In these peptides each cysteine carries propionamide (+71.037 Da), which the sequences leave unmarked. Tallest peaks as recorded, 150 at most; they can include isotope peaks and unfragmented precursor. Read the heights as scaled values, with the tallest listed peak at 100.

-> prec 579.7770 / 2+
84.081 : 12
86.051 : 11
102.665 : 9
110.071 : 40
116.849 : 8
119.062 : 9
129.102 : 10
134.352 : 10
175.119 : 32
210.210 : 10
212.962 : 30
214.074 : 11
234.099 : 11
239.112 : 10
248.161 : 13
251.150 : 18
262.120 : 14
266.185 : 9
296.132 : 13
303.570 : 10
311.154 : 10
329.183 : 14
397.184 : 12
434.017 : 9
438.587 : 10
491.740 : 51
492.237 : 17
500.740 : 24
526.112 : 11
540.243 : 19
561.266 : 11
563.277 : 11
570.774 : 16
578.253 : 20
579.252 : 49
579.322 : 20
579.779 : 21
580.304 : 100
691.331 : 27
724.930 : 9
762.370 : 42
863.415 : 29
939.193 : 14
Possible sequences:
* GTHTAISSNDR	99%
Calculated monoisotopic mass: 1157.5425 Da; Intensity explained: 37%; Bond coverage: 5 of 10; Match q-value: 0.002; Source protein: Aminopeptidase (ERAP1, A0AAA9S835); Taxon: Bos taurus; Precursor neutral mass: 1157.539 Da
Marked peaks:
mz,ion
491.74,y9-H2O^2+
762.37,y7
110.07,imm H
175.12,y1
863.42,y8
691.33,y6
500.74,y9^2+
492.24,y9-H2O^2+ iso1
570.77,precursor-H2O^2+
296.13,b3
397.18,b4
239.11,TH internal

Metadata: The biological source of the sample is Bos taurus. The peptides result from digestion with trypsin. These spectra were measured on Q Exactive HF.